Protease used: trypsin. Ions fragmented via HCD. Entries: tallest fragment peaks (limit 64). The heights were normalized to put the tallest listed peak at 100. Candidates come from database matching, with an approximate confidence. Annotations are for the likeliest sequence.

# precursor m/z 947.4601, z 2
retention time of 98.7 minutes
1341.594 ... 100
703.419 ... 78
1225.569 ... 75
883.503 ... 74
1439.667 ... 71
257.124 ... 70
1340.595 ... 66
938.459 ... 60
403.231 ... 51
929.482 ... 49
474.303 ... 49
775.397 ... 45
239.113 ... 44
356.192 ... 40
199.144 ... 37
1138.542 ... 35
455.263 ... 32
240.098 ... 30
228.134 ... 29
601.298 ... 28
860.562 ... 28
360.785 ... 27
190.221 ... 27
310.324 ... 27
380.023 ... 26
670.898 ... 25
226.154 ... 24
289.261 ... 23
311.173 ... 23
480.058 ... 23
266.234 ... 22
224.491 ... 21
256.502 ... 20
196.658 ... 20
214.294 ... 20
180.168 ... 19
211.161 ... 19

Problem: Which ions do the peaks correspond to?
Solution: 403.231 y3 +IDR, 775.397 y7, 938.459 y8 +Y, 1138.542 y10 +AE, 1225.569 y11 +S, 1340.595 y12 +D, 1439.667 y13 +V, 199.144 b2 +VV, 455.263 b4 +QQ, 356.192 internal VQQ, 1341.594 y12 isotope

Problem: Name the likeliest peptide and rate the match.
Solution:
* VVQQVDSAEYGISDIDR: 0.99

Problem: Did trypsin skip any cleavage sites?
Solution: There are none.

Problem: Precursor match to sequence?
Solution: The mass error is -3.1 ppm, as the calculated m/z is 947.4631.

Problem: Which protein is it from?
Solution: magnesium chelatase (CT1955, H2VFJ5), residues 1119 to 1135.